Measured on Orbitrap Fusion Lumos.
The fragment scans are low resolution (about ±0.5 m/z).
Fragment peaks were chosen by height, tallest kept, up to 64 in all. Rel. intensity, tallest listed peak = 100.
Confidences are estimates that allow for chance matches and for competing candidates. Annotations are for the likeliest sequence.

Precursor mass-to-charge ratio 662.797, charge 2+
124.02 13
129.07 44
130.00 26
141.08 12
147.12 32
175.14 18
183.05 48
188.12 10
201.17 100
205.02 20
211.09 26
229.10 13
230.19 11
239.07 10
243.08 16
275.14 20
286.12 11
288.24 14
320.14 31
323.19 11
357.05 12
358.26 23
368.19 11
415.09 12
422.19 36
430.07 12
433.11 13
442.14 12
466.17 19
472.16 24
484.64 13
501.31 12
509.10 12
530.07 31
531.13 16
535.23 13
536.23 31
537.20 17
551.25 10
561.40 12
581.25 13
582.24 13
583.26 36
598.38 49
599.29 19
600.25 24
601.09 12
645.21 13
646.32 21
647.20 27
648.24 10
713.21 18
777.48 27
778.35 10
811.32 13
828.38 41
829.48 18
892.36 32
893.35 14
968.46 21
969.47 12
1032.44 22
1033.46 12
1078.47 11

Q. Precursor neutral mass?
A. First m/z − 1.00728, then × 2: 1323.579 Da.

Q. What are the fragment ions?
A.
147.12 → y1 +K
275.14 → y3 +GA
422.19 → y4 +M(ox)
536.23 → y5 +N
777.48 → y7 +LQ
892.36 → y8 +D
598.38 → y11^2+ +VGM(ox)
229.10 → b2 +EV
286.12 → b3 +G
433.11 → b4 +M(ox)
129.07 → y1-H2O
1078.47 → y10-H2O
211.09 → b2-H2O
415.09 → b4-H2O
1032.44 → b9-H2O
201.17 → a2
778.35 → y7 iso1
893.35 → y8 iso1
1033.46 → b9-H2O iso1

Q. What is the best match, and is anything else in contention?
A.
  EVGM(ox)DLQNM(ox)GAK	very high

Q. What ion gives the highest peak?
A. The signal at m/z 201.17 is annotated a2: the first 2 residues (EV), charge 1+, minus CO.